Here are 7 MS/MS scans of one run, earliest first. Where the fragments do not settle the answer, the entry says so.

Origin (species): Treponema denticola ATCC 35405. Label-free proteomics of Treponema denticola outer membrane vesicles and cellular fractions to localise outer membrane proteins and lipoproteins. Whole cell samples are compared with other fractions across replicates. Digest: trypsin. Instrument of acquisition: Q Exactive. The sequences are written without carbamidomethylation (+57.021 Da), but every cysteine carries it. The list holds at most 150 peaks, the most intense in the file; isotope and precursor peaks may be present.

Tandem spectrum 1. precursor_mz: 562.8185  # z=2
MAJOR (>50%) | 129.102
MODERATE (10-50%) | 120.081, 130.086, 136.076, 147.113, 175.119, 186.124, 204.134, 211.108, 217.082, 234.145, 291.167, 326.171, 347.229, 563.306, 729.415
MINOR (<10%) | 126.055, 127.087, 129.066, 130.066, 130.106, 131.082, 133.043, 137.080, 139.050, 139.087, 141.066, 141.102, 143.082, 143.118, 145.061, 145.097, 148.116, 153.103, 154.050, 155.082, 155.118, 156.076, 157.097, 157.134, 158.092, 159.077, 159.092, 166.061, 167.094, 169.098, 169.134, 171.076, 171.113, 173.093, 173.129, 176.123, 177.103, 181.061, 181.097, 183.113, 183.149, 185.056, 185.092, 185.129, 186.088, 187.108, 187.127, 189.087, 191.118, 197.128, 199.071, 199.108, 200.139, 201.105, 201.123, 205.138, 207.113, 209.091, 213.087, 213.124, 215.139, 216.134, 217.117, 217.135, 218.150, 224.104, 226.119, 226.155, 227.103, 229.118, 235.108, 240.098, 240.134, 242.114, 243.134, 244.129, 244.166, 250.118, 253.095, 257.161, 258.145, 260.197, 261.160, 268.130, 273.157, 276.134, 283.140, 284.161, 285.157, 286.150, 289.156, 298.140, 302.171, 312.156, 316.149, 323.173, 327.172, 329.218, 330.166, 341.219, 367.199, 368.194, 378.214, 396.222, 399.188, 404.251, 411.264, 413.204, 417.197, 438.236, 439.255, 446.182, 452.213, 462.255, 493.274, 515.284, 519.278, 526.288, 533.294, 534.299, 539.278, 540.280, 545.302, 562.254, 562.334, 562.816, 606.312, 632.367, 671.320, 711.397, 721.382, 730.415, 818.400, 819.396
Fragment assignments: 147.113 y1, 204.134 y2, 291.167 y3, 404.251 y4, 533.294 y5, 632.367 y6, 729.415 y7, 211.108 b2, 268.130 b3, 396.222 b4, 493.274 b5, 721.382 b7, 129.102 y1-H2O, 130.086 y1-NH3, 186.124 y2-H2O, 187.108 y2-NH3, 273.157 y3-H2O, 515.284 y5-H2O, 258.145 y5-H2O 2+, 711.397 y7-H2O, 250.118 b3-H2O, 378.214 b4-H2O, 183.113 a2, 240.134 a3, 562.816 precursor 2+, 283.140 int(N(-17.03)GK), 312.156 int(ELS-H2O), 326.171 int(PVE), 330.166 int(ELS), 439.255 int(PVEL), 526.288 int(PVELS), 130.106 y1-H2O isotope, 148.116 y1 isotope, 187.127 y2-H2O isotope, 205.138 y2 isotope, 327.172 int(PVE) isotope, 534.299 y5 isotope, 730.415 y7 isotope
Ranked matches: {"IN(-17.03)GKPVELSGK": "70%"}
Neutral mass: 1123.622 Da

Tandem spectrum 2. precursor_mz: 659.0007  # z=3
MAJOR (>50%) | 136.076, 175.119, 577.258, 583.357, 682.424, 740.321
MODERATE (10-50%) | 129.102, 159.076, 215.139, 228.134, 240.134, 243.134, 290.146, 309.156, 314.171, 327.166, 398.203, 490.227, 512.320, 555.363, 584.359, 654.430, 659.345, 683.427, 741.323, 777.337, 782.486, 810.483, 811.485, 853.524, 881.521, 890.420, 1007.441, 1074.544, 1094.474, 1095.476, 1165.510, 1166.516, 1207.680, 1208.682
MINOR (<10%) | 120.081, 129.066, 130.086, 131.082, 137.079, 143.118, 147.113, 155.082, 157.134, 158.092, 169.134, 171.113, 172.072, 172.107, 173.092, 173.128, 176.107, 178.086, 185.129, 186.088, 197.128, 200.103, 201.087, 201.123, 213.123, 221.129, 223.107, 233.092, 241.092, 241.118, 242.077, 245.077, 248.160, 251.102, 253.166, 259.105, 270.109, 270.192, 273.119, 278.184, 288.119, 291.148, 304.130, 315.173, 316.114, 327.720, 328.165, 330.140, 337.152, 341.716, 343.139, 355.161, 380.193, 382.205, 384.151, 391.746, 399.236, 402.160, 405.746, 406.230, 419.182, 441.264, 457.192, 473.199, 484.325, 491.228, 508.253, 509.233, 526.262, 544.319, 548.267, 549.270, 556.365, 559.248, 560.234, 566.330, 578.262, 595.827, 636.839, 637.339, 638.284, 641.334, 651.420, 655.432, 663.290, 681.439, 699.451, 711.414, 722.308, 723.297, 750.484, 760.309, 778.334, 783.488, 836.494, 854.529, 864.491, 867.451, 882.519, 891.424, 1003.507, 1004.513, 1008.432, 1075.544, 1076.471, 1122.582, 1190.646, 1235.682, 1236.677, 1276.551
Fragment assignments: 175.119 y1, 290.146 y2, 490.227 y4, 577.258 y5, 740.321 y6, 1007.441 y9, 1094.474 y10, 1165.510 y11, 526.262 y15 3+, 270.192 b2, 399.236 b3, 512.320 b4, 583.357 b5, 682.424 b6, 341.716 b6 2+, 810.483 b7, 405.746 b7 2+, 881.521 b8, 441.264 b8 2+, 1122.582 b11, 1235.682 b12, 158.092 y1-NH3, 273.119 y2-NH3, 402.160 y3-NH3, 473.199 y4-NH3, 559.248 y5-H2O, 560.234 y5-NH3, 722.308 y6-H2O, 723.297 y6-NH3, 1076.471 y10-H2O, 1276.551 y12-NH3, 638.284 y12-H2O 2+, 253.166 b2-NH3, 382.205 b3-NH3, 566.330 b5-NH3, 864.491 b8-NH3, 484.325 a4, 555.363 a5, 654.430 a6, 782.486 a7, 853.524 a8, 1207.680 a12, 131.082 int(AS-CO), 143.118 int(AV-CO), 157.134 int(LA-CO), 159.076 int(AS), 171.113 int(AV), 172.107 int(QA-CO), 173.092 int(AE-CO), 185.129 int(LA), 200.103 int(QA), 201.087 int(AE), 215.139 int(EL-CO), 223.107 int(YS-CO), 228.134 int(VQ), 233.092 int(YS-H2O), 242.077 int(SN(-17.03)G), 243.134 int(EL), 245.077 int(ED), 251.102 int(YS), 270.109 int(SAE-H2O), 288.119 int(SAE), 314.171 int(ELA), 316.114 int(AED), 355.161 int(SN(-17.03)GI), 384.151 int(QASN(-17.03)), 136.076 imm Y, 137.079 imm Y isotope, 291.148 y2 isotope, 315.173 int(ELA) isotope, 491.228 y4 isotope, 556.365 a5 isotope, 578.262 y5 isotope, 584.359 b5 isotope, 655.432 a6 isotope, 683.427 b6 isotope, 741.323 y6 isotope, 783.488 a7 isotope, 811.485 b7 isotope, 854.529 a8 isotope, 882.519 b8 isotope, 1095.476 y10 isotope, 1166.516 y11 isotope, 1208.682 a12 isotope, 1236.677 b12 isotope
Ranked matches: {"IRELAVQASN(-17.03)GIYSAEDR": "70%"}
Neutral mass: 1973.980 Da

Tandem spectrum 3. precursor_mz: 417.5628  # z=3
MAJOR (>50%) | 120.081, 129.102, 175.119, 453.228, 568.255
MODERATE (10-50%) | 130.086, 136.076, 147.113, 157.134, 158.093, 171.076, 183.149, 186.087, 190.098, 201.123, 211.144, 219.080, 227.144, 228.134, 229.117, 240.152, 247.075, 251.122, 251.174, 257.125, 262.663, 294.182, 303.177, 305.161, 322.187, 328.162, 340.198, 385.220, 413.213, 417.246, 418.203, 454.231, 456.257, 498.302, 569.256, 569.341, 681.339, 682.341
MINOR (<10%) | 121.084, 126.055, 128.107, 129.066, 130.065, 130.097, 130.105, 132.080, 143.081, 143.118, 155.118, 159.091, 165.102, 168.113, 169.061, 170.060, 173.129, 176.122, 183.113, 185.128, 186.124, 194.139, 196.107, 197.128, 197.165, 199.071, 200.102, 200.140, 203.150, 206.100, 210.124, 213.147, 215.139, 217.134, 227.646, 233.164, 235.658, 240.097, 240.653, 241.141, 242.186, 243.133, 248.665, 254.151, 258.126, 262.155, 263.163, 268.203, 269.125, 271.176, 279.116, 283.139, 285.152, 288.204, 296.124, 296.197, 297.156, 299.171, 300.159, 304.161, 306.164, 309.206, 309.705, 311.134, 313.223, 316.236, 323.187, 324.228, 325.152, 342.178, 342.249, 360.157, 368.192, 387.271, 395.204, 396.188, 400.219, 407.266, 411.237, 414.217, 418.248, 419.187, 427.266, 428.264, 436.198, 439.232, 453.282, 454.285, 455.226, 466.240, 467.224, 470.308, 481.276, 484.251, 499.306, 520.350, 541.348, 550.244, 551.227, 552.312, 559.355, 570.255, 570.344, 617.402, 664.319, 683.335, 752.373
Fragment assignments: 175.119 y1, 322.187 y2, 453.228 y3, 568.255 y4, 681.339 y5, 752.373 y6, 242.186 b2, 427.266 b4, 498.302 b5, 569.341 b6, 158.093 y1-NH3, 305.161 y2-NH3, 436.198 y3-NH3, 550.244 y4-H2O, 551.227 y4-NH3, 481.276 b5-NH3, 241.141 b5-NH3 2+, 552.312 b6-NH3, 470.308 a5, 541.348 a6, 143.081 int(AA), 157.134 int(AL-CO), 185.128 int(AL), 186.087 int(GQ), 186.124 int(KG), 200.102 int(QA), 201.123 int(LD-CO), 219.080 int(DM-CO), 229.117 int(LD), 247.075 int(DM), 251.122 int(MF-CO), 257.125 int(GQA), 279.116 int(MF), 328.162 int(GQAA), 360.157 int(LDM), 385.220 int(KGQA), 120.081 imm F, 121.084 imm F isotope, 176.122 y1 isotope, 258.126 int(GQA) isotope, 306.164 y2-NH3 isotope, 323.187 y2 isotope, 454.231 y3 isotope, 499.306 b5 isotope, 569.256 y4 isotope, 570.255 y4 2nd isotope, 570.344 b6 isotope, 682.341 y5 isotope
Ranked matches: {"LKGQAALDMFR via the M+1 peak": "98%"}
PTMs: none
Neutral mass: 1249.667 Da (M+1 peak)

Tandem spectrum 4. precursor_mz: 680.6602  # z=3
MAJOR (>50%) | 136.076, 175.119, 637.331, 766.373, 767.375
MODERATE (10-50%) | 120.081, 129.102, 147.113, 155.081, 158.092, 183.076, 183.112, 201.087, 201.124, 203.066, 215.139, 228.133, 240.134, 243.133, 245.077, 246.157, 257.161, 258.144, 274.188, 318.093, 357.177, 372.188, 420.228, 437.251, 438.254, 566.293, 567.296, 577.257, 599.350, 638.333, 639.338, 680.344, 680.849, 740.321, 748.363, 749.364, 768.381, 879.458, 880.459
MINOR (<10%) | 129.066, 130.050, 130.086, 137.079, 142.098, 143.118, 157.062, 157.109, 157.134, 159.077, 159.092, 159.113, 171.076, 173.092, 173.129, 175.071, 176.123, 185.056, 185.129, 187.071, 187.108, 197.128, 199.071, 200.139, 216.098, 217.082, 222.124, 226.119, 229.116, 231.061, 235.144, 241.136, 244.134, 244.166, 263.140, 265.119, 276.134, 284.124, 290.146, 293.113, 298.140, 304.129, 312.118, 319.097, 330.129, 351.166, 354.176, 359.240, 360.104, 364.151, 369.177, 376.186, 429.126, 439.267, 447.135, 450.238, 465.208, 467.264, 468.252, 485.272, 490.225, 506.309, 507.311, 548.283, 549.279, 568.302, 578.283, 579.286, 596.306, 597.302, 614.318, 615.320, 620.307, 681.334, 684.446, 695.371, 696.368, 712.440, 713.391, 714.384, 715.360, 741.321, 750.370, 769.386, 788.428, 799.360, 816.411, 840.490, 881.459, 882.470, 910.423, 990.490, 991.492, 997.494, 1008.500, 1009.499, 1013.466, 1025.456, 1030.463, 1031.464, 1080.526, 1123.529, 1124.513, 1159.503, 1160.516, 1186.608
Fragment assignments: 175.119 y1, 274.188 y2, 437.251 y3, 566.293 y4, 637.331 y5, 766.373 y6, 879.458 y7, 1008.500 y8, 1123.529 y9, 258.144 b2, 372.188 b3, 485.272 b4, 614.318 b5, 1030.463 b9, 1159.503 b10, 157.109 y1-H2O, 158.092 y1-NH3, 257.161 y2-NH3, 420.228 y3-NH3, 548.283 y4-H2O, 620.307 y5-NH3, 748.363 y6-H2O, 990.490 y8-H2O, 240.134 b2-H2O, 354.176 b3-H2O, 467.264 b4-H2O, 596.306 b5-H2O, 695.371 b6-H2O, 159.113 int(VS-CO), 173.092 int(EA-CO), 175.071 int(SD-CO), 183.076 int(EA-H2O), 185.056 int(SD-H2O), 187.108 int(VS), 200.139 int(NI-CO), 201.087 int(EA), 203.066 int(SD), 215.139 int(IE-CO), 217.082 int(DE-CO), 228.133 int(NI), 231.061 int(DD), 235.144 int(YV-CO), 243.133 int(IE), 245.077 int(DE), 263.140 int(YV), 265.119 int(EY-CO), 293.113 int(EY), 312.118 int(EAE-H2O), 318.093 int(SDD), 330.129 int(EAE), 357.177 int(NIE), 360.104 int(DDE), 364.151 int(AEY), 447.135 int(SDDE), 136.076 imm Y, 137.079 imm Y isotope, 176.123 y1 isotope, 241.136 b2-H2O isotope, 244.134 int(IE) isotope, 319.097 int(SDD) isotope, 438.254 y3 isotope, 567.296 y4 isotope, 568.302 y4 2nd isotope, 615.320 b5 isotope, 638.333 y5 isotope, 639.338 y5 2nd isotope, 696.368 b6-H2O isotope, 749.364 y6-H2O isotope, 750.370 y6-H2O 2nd isotope, 767.375 y6 isotope, 768.381 y6 2nd isotope, 769.386 y6 3rd isotope, 880.459 y7 isotope, 881.459 y7 2nd isotope, 882.470 y7 3rd isotope, 991.492 y8-H2O isotope, 1009.499 y8 isotope, 1031.464 b9 isotope, 1160.516 b10 isotope
Ranked matches: {"EKNIEVSDDEIEAEYVR via the M+2 peak": "99%"}
PTMs: none
Neutral mass: 2038.959 Da (M+2 peak)

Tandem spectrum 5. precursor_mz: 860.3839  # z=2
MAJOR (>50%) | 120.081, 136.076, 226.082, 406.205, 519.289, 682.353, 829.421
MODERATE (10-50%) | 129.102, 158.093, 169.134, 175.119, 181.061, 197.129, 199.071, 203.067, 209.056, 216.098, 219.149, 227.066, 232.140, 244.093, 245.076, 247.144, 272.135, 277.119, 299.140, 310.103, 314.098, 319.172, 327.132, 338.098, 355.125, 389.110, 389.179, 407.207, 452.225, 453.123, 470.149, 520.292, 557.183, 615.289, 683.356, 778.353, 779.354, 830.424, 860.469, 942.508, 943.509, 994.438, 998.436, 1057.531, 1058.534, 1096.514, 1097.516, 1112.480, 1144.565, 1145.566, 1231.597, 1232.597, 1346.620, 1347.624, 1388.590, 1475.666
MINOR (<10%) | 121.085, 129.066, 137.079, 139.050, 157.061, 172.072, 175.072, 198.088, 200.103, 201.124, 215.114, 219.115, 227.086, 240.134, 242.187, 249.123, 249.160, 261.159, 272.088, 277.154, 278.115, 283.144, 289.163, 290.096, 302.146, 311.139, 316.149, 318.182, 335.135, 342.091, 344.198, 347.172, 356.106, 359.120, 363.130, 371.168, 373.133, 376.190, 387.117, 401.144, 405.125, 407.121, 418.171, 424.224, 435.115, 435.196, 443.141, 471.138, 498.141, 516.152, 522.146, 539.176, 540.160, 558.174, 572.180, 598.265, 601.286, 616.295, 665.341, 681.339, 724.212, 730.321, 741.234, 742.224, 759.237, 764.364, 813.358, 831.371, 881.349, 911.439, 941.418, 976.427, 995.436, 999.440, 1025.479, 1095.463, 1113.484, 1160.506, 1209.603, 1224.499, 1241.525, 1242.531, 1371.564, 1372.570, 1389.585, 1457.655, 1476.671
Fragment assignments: 175.119 y1, 232.140 y2, 319.172 y3, 406.205 y4, 519.289 y5, 682.353 y6, 829.421 y7, 942.508 y8, 1057.531 y9, 1144.565 y10, 1231.597 y11, 1346.620 y12, 1475.666 y13, 244.093 b2, 373.133 b3, 158.093 y1-NH3, 215.114 y2-NH3, 302.146 y3-NH3, 389.179 y4-NH3, 1457.655 y13-H2O, 226.082 b2-H2O, 227.066 b2-NH3, 355.125 b3-H2O, 356.106 b3-NH3, 470.149 b4-H2O, 471.138 b4-NH3, 557.183 b5-H2O, 558.174 b5-NH3, 759.237 b7-H2O, 216.098 a2, 157.061 int(SS-H2O), 175.072 int(SS), 201.124 int(IS), 203.067 int(DS), 245.076 int(ED), 249.160 int(YI-CO), 261.159 int(LF), 277.154 int(YI), 283.144 int(FY-CO), 311.139 int(FY), 316.149 int(SDL), 359.120 int(NED), 376.190 int(DLF), 405.125 int(DSSD), 424.224 int(LFY), 120.081 imm F, 136.076 imm Y, 121.085 imm F isotope, 137.079 imm Y isotope, 227.086 b2-H2O isotope, 407.207 y4 isotope, 520.292 y5 isotope, 683.356 y6 isotope, 830.424 y7 isotope, 943.509 y8 isotope, 1058.534 y9 isotope, 1145.566 y10 isotope, 1232.597 y11 isotope, 1347.624 y12 isotope, 1476.671 y13 isotope
Ranked matches: {"ENEDSSDLFYISSGR via the M+1 peak": "99%"}
PTMs: none
Neutral mass: 1718.753 Da (M+1 peak)

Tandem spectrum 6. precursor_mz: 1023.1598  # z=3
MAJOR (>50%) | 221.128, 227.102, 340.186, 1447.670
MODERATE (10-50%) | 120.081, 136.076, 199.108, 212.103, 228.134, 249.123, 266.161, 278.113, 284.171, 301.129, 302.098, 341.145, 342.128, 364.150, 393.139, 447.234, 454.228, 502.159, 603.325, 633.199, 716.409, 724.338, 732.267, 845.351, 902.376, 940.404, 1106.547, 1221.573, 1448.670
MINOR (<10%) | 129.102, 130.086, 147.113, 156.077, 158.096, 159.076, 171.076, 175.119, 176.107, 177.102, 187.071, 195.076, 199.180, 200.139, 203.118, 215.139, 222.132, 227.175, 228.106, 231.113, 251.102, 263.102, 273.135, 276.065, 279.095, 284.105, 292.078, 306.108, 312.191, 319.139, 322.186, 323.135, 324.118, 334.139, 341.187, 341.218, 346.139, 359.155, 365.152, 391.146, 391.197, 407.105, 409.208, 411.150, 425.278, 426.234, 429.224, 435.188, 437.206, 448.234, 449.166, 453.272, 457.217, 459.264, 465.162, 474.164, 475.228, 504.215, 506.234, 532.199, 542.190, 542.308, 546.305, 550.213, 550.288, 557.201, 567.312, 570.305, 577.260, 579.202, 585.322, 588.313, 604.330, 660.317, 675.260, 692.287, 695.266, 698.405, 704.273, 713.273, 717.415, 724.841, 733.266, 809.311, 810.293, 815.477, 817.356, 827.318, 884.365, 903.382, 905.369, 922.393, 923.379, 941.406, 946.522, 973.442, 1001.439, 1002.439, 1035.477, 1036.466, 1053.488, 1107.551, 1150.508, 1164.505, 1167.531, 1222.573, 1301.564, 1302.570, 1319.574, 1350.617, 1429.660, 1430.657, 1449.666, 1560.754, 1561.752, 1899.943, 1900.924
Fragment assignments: 147.113 y1, 284.171 y2, 447.234 y3, 546.305 y4, 603.325 y5, 716.409 y6, 815.477 y7, 946.522 y8, 1106.547 y9, 1221.573 y10, 1350.617 y11, 1447.670 y12, 724.338 y12 2+, 1560.754 y13, 1899.943 y16, 249.123 b2, 364.150 b3, 435.188 b4, 550.213 b5, 713.273 b6, 827.318 b7, 940.404 b8, 1053.488 b9, 1167.531 b10, 129.102 y1-H2O, 130.086 y1-NH3, 266.161 y2-H2O, 429.224 y3-H2O, 1429.660 y12-H2O, 231.113 b2-H2O, 346.139 b3-H2O, 532.199 b5-H2O, 695.266 b6-H2O, 809.311 b7-H2O, 810.293 b7-NH3, 922.393 b8-H2O, 923.379 b8-NH3, 1035.477 b9-H2O, 1036.466 b9-NH3, 1150.508 b10-NH3, 221.128 a2, 159.076 int(DA-CO), 187.071 int(DA), 199.108 int(PE-CO), 199.180 int(LL-CO), 200.139 int(NL-CO), 212.103 int(NP), 227.102 int(PE), 227.175 int(LL), 228.134 int(NL), 251.102 int(DY-CO), 263.102 int(FD), 273.135 int(YH-CO), 276.065 int(DC), 278.113 int(YN), 279.095 int(DY), 292.078 int(CM), 301.129 int(YH), 302.098 int(DAD), 323.135 int(NPE-H2O), 324.118 int(PED-H2O), 334.139 int(FDA), 340.186 int(PEI), 341.145 int(NPE), 341.218 int(NLL), 342.128 int(PED), 391.146 int(CMV), 391.197 int(YNL), 393.139 int(DYN), 407.105 int(DCM), 449.166 int(FDAD), 453.272 int(PEII), 454.228 int(LNPE), 457.217 int(GVYH), 465.162 int(DADY), 502.159 int(PEDC), 633.199 int(PEDCM), 732.267 int(PEDCMV), 120.081 imm F, 136.076 imm Y, 222.132 a2 isotope, 228.106 int(PE) isotope, 341.187 int(PEI) isotope, 365.152 b3 isotope, 448.234 y3 isotope, 604.330 y5 isotope, 717.415 y6 isotope, 724.841 y12 2+ isotope, 733.266 int(PEDCMV) isotope, 941.406 b8 isotope, 1107.551 y9 isotope, 1222.573 y10 isotope, 1430.657 y12-H2O isotope, 1448.670 y12 isotope, 1449.666 y12 2nd isotope, 1561.752 y13 isotope
Ranked matches: {"TFDADYNLLNPEIIPEDCMVLGVYHK via the M+1 peak": "99%"}
PTMs: only the fixed ones
Neutral mass: 3066.458 Da (M+1 peak)

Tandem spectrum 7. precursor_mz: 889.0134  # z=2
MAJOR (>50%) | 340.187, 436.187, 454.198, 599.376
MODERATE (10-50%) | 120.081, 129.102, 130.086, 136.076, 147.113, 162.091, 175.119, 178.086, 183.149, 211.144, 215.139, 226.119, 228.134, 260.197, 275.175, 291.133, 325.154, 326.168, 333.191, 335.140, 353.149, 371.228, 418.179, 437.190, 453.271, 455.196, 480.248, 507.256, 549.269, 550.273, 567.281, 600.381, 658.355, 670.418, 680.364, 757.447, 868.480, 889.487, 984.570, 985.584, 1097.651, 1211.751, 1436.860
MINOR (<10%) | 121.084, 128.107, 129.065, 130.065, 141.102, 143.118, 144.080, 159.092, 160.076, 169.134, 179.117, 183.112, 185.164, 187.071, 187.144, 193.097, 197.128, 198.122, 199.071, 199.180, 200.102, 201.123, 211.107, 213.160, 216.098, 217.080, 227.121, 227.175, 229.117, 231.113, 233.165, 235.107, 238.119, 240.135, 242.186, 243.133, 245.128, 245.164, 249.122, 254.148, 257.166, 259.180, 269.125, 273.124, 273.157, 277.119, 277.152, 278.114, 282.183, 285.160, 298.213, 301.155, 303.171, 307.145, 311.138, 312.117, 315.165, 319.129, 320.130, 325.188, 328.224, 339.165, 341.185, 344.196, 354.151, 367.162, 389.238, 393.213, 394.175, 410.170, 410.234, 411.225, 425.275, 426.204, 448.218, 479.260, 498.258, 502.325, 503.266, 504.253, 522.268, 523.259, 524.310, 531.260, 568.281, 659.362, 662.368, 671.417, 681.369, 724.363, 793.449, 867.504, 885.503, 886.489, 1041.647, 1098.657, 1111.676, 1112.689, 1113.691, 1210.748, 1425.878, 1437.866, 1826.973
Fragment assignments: 147.113 y1, 260.197 y2, 389.238 y3, 502.325 y4, 599.376 y5, 670.418 y6, 757.447 y7, 885.503 y8, 984.570 y9, 1097.651 y10, 1210.748 y11, 353.149 b2, 454.198 b3, 567.281 b4, 680.364 b5, 793.449 b6, 129.102 y1-H2O, 130.086 y1-NH3, 242.186 y2-H2O, 371.228 y3-H2O, 868.480 y8-NH3, 335.140 b2-H2O, 436.187 b3-H2O, 549.269 b4-H2O, 178.086 a1, 325.154 a2, 426.204 a3, 183.149 int(PL-CO), 185.164 int(IV-CO), 187.144 int(TL-CO), 197.128 int(TL-H2O), 199.180 int(LL-CO), 211.144 int(PL), 213.160 int(IV), 215.139 int(TL), 216.098 int(QS), 227.175 int(LL), 228.134 int(VQ), 231.113 int(FT-H2O), 243.133 int(LE), 249.122 int(FT), 282.183 int(APL), 315.165 int(VQS), 328.224 int(TLL), 340.187 int(PLE), 411.225 int(APLE), 453.271 int(PLEI), 120.081 imm F, 136.076 imm Y, 121.084 imm F isotope, 354.151 b2 isotope, 437.190 b3-H2O isotope, 550.273 b4-H2O isotope, 568.281 b4 isotope, 600.381 y5 isotope, 671.417 y6 isotope, 681.369 b5 isotope, 1098.657 y10 isotope, 1211.751 y11 isotope
Ranked matches: {"(+42.01)-YFTLLIVQSAPLEIK": "90%"}
PTMs: acetylation on the N-terminus
Neutral mass: 1776.012 Da